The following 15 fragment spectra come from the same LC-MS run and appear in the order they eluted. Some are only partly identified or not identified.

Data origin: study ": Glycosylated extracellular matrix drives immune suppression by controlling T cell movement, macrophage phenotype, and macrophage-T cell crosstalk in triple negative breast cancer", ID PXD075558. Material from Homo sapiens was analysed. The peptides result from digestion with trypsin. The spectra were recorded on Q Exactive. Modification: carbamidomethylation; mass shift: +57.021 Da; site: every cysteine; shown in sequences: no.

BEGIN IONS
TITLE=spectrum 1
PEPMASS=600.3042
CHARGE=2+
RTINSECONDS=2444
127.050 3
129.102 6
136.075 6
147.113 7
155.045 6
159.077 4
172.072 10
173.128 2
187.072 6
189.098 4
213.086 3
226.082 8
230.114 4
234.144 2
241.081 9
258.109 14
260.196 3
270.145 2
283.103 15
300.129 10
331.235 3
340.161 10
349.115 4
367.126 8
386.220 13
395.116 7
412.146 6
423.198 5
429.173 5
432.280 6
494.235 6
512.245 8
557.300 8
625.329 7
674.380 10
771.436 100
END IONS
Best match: GNQEPGGQTALK (prob. 0.99)
Annotation:
147.113: y1 +K
260.196: y2 +L
331.235: y3 +A
432.280: y4 +T
674.380: y7 +GGQ
771.436: y8 +P
386.220: y8²⁺
172.072: b2 +GN
300.129: b3 +Q
429.173: b4 +E
129.102: y1-H2O
155.045: b2-NH3
283.103: b3-NH3
412.146: b4-NH3
230.114: internal QT
258.109: internal QE
340.161: internal PGGQ
512.245: internal PGGQTA

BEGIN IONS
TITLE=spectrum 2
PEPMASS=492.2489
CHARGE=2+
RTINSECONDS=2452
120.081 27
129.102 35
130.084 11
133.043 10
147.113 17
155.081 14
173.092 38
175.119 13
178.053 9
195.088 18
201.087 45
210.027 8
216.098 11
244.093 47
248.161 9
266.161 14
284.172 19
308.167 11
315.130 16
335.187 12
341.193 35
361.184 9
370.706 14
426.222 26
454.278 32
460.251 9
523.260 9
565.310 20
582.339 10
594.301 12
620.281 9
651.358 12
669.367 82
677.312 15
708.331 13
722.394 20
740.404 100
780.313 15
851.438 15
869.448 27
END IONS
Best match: (+43.01)-AEASQLGHK (prob. 0.90)
Annotation:
147.113: y1 +K
284.172: y2 +H
341.193: y3 +G
454.278: y4 +L
582.339: y5 +Q
669.367: y6 +S
335.187: y6²⁺
740.404: y7 +A
370.706: y7²⁺
869.448: y8 +E
244.093: b2 +(+43.01)-AE
315.130: b3 +A
129.102: y1-H2O
130.084: y1-NH3
266.161: y2-H2O
565.310: y5-NH3
651.358: y6-H2O
722.394: y7-H2O
851.438: y8-H2O
426.222: y8-H2O²⁺
216.098: a2
173.092: internal EA-CO
195.088: internal GH
201.087: internal EA

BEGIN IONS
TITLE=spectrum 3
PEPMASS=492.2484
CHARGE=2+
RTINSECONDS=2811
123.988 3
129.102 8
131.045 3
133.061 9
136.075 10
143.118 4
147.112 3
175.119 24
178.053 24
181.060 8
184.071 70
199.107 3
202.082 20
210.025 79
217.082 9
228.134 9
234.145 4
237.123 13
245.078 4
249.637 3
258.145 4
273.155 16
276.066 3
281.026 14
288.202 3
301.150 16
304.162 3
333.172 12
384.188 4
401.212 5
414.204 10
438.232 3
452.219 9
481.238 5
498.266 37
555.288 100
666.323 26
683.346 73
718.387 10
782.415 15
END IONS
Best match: (+43.01)-SAVQGPPER (prob. 0.90)
Annotation:
175.119: y1 +R
304.162: y2 +E
401.212: y3 +P
498.266: y4 +P
249.637: y4²⁺
555.288: y5 +G
683.346: y6 +Q
782.415: y7 +V
131.045: b1 +(+43.01)-S
202.082: b2 +A
301.150: b3 +V
384.188: y3-NH3
481.238: y4-NH3
666.323: y6-NH3
333.172: y6-H2O²⁺
184.071: b2-H2O
273.155: a3
228.134: internal VQ

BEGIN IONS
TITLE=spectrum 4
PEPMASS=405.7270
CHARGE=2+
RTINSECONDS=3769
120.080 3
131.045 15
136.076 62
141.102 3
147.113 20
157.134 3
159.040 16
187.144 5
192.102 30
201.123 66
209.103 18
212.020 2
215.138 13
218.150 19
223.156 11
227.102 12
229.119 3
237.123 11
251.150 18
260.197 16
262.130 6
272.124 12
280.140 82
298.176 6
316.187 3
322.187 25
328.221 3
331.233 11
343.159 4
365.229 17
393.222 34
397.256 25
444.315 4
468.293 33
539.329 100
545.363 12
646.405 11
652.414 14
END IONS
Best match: (+43.01)-DIAAHIK (prob. 0.85)
Annotation:
147.113: y1 +K
260.197: y2 +I
397.256: y3 +H
468.293: y4 +A
539.329: y5 +A
652.414: y6 +I
159.040: b1 +(+43.01)-D
272.124: b2 +I
343.159: b3 +A
131.045: a1
280.140: internal AAH
322.187: internal AHI
393.222: internal IAAH

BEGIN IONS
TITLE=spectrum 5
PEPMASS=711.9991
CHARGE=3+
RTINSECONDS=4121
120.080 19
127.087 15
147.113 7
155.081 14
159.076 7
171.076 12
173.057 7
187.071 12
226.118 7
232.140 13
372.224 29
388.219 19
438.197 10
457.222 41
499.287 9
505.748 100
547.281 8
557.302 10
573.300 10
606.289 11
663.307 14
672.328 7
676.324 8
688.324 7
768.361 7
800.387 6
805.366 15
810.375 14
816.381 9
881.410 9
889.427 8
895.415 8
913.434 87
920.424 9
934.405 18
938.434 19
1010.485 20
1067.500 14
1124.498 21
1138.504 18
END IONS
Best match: GEP(+15.99)GPP(+15.99)GPAGFAGPP(+15.99)GADGQPGAK (prob. 0.15) or GEP(+15.99)GPP(+15.99)GPAGFAGPPGADGQP(+15.99)GAK (prob. 0.15)
Annotation, taking the likeliest candidate:
147.113: y1 +K
372.224: y4 +PGA
557.302: y6 +GQ
672.328: y7 +D
800.387: y9 +GA
913.434: y10 +P(+15.99)
457.222: y10²⁺
1010.485: y11 +P
505.748: y11²⁺
889.427: y20²⁺
187.071: b2 +GE
1124.498: b13
663.307: y15-NH3²⁺
159.076: a2
1067.500: precursor²⁺
127.087: internal GP-CO
155.081: internal GP
171.076: internal P(+15.99)G
173.057: internal DG
226.118: internal QP
438.197: internal P(+15.99)GPP(+15.99)G
120.080: imm(F)

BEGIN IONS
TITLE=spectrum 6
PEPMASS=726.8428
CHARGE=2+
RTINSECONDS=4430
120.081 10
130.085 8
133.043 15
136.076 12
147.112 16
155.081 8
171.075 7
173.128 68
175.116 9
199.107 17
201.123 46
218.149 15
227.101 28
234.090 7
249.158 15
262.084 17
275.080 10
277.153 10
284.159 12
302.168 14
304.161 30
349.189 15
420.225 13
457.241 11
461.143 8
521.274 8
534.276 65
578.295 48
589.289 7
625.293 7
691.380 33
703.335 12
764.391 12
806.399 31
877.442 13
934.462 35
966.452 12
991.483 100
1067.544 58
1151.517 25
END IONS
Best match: SLTCGGADIGTAMAK (prob. 0.99)
Annotation:
147.112: y1 +K
218.149: y2 +A
349.189: y3 +M
420.225: y4 +A
521.274: y5 +T
578.295: y6 +G
691.380: y7 +I
806.399: y8 +D
877.442: y9 +A
934.462: y10 +G
991.483: y11 +G
1151.517: y12 +C
201.123: b2 +SL
302.168: b3 +T
130.085: y1-NH3
284.159: b3-H2O
173.128: a2
234.090: internal TC-CO
262.084: internal TC
275.080: internal CGG
133.043: imm(C(cam))

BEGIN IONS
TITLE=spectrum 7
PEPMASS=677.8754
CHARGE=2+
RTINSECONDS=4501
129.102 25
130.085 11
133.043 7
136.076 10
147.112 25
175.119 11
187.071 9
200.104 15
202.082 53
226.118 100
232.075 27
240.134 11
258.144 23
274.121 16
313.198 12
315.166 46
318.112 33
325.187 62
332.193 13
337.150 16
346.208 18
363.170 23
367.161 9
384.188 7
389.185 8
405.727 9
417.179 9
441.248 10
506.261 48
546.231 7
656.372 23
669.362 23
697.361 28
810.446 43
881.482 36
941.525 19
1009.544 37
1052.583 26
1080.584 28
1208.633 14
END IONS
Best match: (+43.01)-LRPESALAQAQK (prob. 0.45)
Annotation:
147.112: y1 +K
346.208: y3 +AQ
313.198: b2 +(+43.01)-LR
697.361: b6
810.446: b7 +L
405.727: b7²⁺
881.482: b8 +A
441.248: b8²⁺
1009.544: b9 +Q
1080.584: b10 +A
1208.633: b11 +Q
130.085: y1-NH3
258.144: y2-NH3
129.102: a1
1052.583: a10
669.362: precursor-NH3²⁺

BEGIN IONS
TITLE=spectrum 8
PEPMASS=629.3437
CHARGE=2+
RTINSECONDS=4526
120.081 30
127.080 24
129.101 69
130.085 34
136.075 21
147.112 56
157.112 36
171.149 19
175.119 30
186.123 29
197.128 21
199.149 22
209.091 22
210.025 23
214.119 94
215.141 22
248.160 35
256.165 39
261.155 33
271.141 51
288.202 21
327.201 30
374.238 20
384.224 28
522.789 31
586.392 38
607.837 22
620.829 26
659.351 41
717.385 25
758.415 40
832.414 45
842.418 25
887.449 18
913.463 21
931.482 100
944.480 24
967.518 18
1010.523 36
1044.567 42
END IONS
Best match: (+43.01)-GLLVDRPSETK (prob. 0.85)
Annotation:
147.112: y1 +K
248.160: y2 +T
717.385: y6
832.414: y7 +D
931.482: y8 +V
1044.567: y9 +L
522.789: y9²⁺
214.119: b2 +(+43.01)-GL
327.201: b3 +L
1010.523: b9
129.101: y1-H2O
130.085: y1-NH3
186.123: a2
620.829: precursor-NH3²⁺

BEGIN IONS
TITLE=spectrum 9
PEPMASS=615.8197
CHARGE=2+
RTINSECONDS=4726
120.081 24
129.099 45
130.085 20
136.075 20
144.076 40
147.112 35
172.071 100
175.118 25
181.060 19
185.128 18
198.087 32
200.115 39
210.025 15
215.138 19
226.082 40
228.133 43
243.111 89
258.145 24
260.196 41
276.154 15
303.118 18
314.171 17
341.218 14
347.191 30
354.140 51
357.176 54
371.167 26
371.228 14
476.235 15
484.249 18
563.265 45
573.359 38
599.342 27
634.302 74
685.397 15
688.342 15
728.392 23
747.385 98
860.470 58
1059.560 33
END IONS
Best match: (+43.01)-QAQILASEAEK (prob. 0.90)
Annotation:
147.112: y1 +K
276.154: y2 +E
347.191: y3 +A
476.235: y4 +E
563.265: y5 +S
634.302: y6 +A
747.385: y7 +L
860.470: y8 +I
1059.560: y10 +AQ
172.071: b1 +(+43.01)-Q
243.111: b2 +A
371.167: b3 +Q
484.249: b4 +I
130.085: y1-NH3
258.145: y2-H2O
226.082: b2-NH3
354.140: b3-NH3
144.076: a1
185.128: internal LA

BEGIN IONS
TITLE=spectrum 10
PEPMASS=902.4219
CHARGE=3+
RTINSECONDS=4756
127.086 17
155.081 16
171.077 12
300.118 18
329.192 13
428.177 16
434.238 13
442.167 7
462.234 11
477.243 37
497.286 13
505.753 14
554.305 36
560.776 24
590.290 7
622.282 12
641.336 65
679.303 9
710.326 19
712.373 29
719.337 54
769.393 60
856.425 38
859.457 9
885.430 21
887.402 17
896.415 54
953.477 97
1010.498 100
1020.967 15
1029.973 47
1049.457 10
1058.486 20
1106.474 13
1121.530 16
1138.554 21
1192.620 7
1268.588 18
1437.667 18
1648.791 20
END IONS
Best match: GFSGLQGPP(+15.99)GPP(+15.99)GSP(+15.99)GEQGPSGASGPAGPR (prob. 0.65)
Annotation:
329.192: y3 +GPR
497.286: y5 +PA
554.305: y6 +G
641.336: y7 +S
712.373: y8 +A
769.393: y9 +G
856.425: y10 +S
953.477: y11 +P
477.243: y11²⁺
1010.498: y12 +G
505.753: y12²⁺
1138.554: y13 +Q
1437.667: y16 +P(+15.99)GE
719.337: y16²⁺
896.415: y20²⁺
1029.973: y23²⁺ +PP(+15.99)G
1058.486: y24²⁺ +G
462.234: b5
590.290: b6 +Q
1268.588: b14
1121.530: y13-NH3
560.776: y13-H2O²⁺
710.326: y16-H2O²⁺
887.402: y20-H2O²⁺
1020.967: y23-H2O²⁺
434.238: a5
127.086: internal GP-CO
155.081: internal GP
171.077: internal P(+15.99)G
300.118: internal P(+15.99)GE
428.177: internal P(+15.99)GEQ

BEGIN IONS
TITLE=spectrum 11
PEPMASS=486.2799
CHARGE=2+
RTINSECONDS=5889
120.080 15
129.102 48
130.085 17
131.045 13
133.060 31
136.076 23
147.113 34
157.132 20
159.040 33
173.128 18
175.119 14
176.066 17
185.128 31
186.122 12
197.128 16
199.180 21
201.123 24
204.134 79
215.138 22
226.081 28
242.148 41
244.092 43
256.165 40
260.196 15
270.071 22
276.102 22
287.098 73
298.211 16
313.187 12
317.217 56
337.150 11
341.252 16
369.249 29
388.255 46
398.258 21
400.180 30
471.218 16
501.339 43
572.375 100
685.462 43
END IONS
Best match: (+43.01)-DQLALAIGK (prob. 0.90)
Annotation:
147.113: y1 +K
204.134: y2 +G
317.217: y3 +I
388.255: y4 +A
501.339: y5 +L
572.375: y6 +A
685.462: y7 +L
159.040: b1 +(+43.01)-D
287.098: b2 +Q
400.180: b3 +L
471.218: b4 +A
129.102: y1-H2O
130.085: y1-NH3
186.122: y2-H2O
270.071: b2-NH3
131.045: a1
157.132: internal LA-CO
185.128: internal LA
242.148: internal QL
256.165: internal ALA
298.211: internal LAL
313.187: internal QLA
369.249: internal LALA

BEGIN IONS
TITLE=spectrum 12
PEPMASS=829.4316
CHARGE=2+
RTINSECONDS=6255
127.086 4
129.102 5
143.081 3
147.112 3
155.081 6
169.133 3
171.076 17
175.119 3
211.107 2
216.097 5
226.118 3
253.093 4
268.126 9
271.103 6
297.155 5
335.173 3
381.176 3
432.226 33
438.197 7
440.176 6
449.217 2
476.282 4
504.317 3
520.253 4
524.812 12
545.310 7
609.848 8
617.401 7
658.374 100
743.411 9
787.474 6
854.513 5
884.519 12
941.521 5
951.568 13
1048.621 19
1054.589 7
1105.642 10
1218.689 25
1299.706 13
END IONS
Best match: GDP(+15.99)GPP(+15.99)GPPPVILPGMK (prob. 0.75)
Annotation:
147.112: y1 +K
335.173: y3 +GM
432.226: y4 +P
545.310: y5 +L
854.513: y8 +PVI
951.568: y9 +P
476.282: y9²⁺
1048.621: y10 +P
524.812: y10²⁺
1105.642: y11 +G
1218.689: y12 +P(+15.99)
609.848: y12²⁺
658.374: y13²⁺ +P
743.411: y15²⁺ +P(+15.99)G
440.176: b5
129.102: y1-H2O
127.086: internal GP-CO
143.081: internal P(+15.99)G-CO
155.081: internal GP
171.076: internal P(+15.99)G
211.107: internal PP(+15.99)
268.126: internal P(+15.99)GP
381.176: internal P(+15.99)GPP(+15.99)
438.197: internal P(+15.99)GPP(+15.99)G
504.317: internal PPPVI
617.401: internal PPPVIL

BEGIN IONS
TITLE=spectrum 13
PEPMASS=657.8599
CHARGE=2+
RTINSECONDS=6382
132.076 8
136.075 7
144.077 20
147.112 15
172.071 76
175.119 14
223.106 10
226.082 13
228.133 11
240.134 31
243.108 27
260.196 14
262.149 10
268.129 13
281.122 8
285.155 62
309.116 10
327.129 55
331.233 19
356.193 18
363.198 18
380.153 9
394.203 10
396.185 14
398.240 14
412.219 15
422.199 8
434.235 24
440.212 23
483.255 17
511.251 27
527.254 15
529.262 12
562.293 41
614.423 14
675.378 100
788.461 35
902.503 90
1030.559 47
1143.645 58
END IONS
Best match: (+43.01)-QLQNIIQATSR (prob. 0.85)
Annotation:
175.119: y1 +R
262.149: y2 +S
363.198: y3 +T
434.235: y4 +A
562.293: y5 +Q
675.378: y6 +I
788.461: y7 +I
902.503: y8 +N
1030.559: y9 +Q
1143.645: y10 +L
172.071: b1 +(+43.01)-Q
285.155: b2 +L
527.254: b4 +QN
268.129: b2-NH3
396.185: b3-NH3
144.077: a1
228.133: internal NI
243.108: internal QN
356.193: internal LQN

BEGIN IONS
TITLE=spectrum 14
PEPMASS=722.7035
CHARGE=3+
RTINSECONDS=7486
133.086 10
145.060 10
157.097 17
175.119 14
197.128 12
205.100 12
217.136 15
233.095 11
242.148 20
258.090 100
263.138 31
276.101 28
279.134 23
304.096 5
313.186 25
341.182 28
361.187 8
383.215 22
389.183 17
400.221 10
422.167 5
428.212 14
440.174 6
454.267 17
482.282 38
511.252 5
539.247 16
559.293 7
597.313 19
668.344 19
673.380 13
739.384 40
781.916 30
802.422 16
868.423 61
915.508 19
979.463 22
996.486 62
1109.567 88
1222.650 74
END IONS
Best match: (+43.01)-TMIQSPSGVILQEAADVHAR (prob. 0.90)
Annotation:
175.119: y1 +R
383.215: y3 +HA
482.282: y4 +V
597.313: y5 +D
668.344: y6 +A
739.384: y7 +A
868.423: y8 +E
996.486: y9 +Q
1109.567: y10 +L
1222.650: y11 +I
781.916: y15²⁺
145.060: b1 +(+43.01)-T
276.101: b2 +M
389.183: b3 +I
979.463: y9-NH3
258.090: b2-H2O
361.187: a3
157.097: internal GV
242.148: internal IQ
341.182: internal PSGV
454.267: internal PSGVI

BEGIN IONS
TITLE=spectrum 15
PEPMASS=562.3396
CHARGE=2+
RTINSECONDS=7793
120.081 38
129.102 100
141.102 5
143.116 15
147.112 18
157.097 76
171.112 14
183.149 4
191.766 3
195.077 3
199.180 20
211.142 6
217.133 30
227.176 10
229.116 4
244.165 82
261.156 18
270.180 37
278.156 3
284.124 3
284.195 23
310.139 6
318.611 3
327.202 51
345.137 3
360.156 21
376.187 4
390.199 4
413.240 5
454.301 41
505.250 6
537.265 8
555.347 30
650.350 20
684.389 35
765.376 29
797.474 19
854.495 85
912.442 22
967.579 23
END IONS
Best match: (+43.01)-LLGIETPLPK (prob. 0.85)
Annotation:
147.112: y1 +K
244.165: y2 +P
454.301: y4 +PL
555.347: y5 +T
684.389: y6 +E
797.474: y7 +I
854.495: y8 +G
967.579: y9 +L
157.097: b1 +(+43.01)-L
270.180: b2 +L
327.202: b3 +G
129.102: a1
143.116: internal LG-CO
171.112: internal LG
183.149: internal PL-CO
211.142: internal PL
284.195: internal LGI
413.240: internal LGIE